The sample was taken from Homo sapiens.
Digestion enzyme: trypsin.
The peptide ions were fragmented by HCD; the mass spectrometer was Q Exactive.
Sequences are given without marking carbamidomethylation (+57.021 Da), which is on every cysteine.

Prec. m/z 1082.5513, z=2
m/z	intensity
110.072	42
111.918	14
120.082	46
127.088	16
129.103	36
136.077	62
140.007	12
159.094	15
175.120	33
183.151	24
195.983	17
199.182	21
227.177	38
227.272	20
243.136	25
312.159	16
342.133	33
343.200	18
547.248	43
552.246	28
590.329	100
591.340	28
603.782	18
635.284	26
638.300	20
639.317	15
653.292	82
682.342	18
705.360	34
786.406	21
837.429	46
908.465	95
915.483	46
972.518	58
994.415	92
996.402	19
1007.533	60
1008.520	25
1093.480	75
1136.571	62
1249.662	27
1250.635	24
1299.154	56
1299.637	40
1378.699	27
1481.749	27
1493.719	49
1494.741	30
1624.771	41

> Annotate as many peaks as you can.
175.120 y1, 837.429 y7, 908.465 y8, 1007.533 y9, 1136.571 y10, 1249.662 y11, 1378.699 y12, 1493.719 y13, 1624.771 y14, 227.177 b2, 786.406 b7, 199.182 a2, 120.082 immonium F

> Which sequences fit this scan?
LLLEAMDELEVAFNNTSVR
Reliability: very strong, 99%
Other contenders: nothing close
Probably co-isolated: HGEEVTPEDVLSAAMYPDVFAHFKDFTATFGPLDSLNTR, charge 4, m/z 1082.02; its peaks: 552.246 b5, 590.329 y5, 653.292 b6, 705.360 y6, 972.518 y9, 994.415 b9, 1093.480 b10